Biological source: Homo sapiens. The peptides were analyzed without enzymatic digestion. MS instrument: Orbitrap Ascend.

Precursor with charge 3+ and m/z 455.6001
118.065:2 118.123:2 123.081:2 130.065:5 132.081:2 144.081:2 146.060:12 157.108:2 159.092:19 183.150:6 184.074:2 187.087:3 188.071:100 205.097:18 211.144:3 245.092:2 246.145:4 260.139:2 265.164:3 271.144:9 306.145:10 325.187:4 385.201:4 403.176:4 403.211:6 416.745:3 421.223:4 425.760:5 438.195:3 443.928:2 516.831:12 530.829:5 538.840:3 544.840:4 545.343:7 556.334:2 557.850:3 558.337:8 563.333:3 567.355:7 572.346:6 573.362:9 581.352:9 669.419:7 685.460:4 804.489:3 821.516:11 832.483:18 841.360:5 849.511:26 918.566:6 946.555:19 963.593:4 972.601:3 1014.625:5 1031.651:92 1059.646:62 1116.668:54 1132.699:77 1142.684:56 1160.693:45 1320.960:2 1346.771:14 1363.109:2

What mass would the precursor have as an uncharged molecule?
1363.778 Da, i.e. (m/z − 1.00728) × 3.

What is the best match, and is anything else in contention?
RFIRIYPLTW
Match confidence: 99%

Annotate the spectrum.
- 144.08: b2-NH3(2+)
- 159.09: Imm-W
- 187.09: y1-H2O
- 205.10: y1
- 306.15: y2
- 416.75: b6-NH3(2+)
- 556.33: b4-NH3
- 573.36: b4
- 669.42: b5-NH3
- 821.52: a6
- 832.48: b6-NH3
- 849.51: b6
- 918.57: a7
- 946.56: b7
- 1031.65: a8
- 1059.65: b8
- 1132.70: a9
- 1142.68: b9-H2O
- 1160.69: b9

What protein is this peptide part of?
Adipocyte enhancer-binding protein 1 (AEBP1, Q8IUX7), residues 518 to 527.

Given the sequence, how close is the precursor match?
Theoretical m/z 455.5994; mass error +1.5 ppm.

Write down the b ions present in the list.
b4, b6, b7, b8 and b9.

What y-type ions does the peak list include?
y1 and y2.